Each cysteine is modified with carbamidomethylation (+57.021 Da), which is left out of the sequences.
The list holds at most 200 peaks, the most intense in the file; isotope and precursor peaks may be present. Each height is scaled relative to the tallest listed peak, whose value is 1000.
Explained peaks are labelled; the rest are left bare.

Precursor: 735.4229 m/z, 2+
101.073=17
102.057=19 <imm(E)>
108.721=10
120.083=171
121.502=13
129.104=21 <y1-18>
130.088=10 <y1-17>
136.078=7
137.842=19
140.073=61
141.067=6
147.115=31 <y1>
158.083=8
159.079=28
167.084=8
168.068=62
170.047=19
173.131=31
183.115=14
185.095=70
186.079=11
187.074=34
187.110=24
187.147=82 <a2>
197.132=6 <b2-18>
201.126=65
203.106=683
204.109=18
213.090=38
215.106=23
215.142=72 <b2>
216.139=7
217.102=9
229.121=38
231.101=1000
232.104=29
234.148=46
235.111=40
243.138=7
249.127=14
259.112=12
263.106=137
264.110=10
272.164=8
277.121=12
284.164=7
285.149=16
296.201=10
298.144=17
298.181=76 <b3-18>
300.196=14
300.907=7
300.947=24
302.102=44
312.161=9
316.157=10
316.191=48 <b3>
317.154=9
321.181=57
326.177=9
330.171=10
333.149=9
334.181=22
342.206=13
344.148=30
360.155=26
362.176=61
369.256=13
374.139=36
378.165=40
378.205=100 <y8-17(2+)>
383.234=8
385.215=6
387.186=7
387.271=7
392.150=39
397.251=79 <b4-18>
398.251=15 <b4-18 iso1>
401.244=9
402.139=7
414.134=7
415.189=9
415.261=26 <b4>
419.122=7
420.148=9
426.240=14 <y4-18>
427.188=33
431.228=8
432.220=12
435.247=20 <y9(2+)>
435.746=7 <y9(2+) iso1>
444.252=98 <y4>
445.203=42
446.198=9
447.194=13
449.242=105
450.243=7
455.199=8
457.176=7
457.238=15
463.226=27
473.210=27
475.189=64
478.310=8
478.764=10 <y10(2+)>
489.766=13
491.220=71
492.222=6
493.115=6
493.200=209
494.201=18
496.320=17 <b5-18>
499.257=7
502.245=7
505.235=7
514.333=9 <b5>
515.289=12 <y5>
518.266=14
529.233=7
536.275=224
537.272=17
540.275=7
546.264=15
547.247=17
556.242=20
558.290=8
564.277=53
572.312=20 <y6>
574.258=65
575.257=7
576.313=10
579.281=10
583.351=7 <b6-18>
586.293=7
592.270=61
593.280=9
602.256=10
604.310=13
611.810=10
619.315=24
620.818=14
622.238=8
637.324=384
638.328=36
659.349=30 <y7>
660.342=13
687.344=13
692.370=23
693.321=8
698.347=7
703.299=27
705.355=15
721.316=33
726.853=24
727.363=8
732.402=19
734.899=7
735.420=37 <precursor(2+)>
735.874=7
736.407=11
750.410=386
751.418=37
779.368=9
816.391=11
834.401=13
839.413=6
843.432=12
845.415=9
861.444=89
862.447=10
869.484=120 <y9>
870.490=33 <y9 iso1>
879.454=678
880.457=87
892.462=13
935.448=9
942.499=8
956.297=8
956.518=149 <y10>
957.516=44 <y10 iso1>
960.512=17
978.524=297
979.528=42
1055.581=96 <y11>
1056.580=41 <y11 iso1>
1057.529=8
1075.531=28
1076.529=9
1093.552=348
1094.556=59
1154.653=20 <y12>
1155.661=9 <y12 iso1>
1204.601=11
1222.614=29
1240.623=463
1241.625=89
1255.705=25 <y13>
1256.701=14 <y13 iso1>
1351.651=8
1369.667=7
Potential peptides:
- TLTVVSPISGAPAEK (90%)
Molecular formula: C65H112N16O22; Calculated mass: 1468.8137 Da; Precursor mass error: +11.9 ppm; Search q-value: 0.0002; Precursor neutral mass: 1468.831 Da; Residues whose order the peaks leave open: T1-L2, P7-I8, P12-E14
Another precursor seems to contribute: TEFDVELTSAGSSK (2+, m/z 735.86): b2 231.10, y2 234.15, y3 321.18, y5 449.24, b4 493.20, y6 536.28, b5 592.27, y7 637.32, b6 721.32, y8 750.41, b7 834.40, y9 879.45, b8 935.45, y10 978.52, y11 1093.55, y12 1240.62, y13 1369.67

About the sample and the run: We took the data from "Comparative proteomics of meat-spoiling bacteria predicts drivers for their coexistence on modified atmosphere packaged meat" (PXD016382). Sample conditions: material: bacterial cells; medium: meat simulation medium; time: exponential growth phase. enzyme=trypsin. The instrument was Q Exactive HF-X, and the fragmentation method was HCD.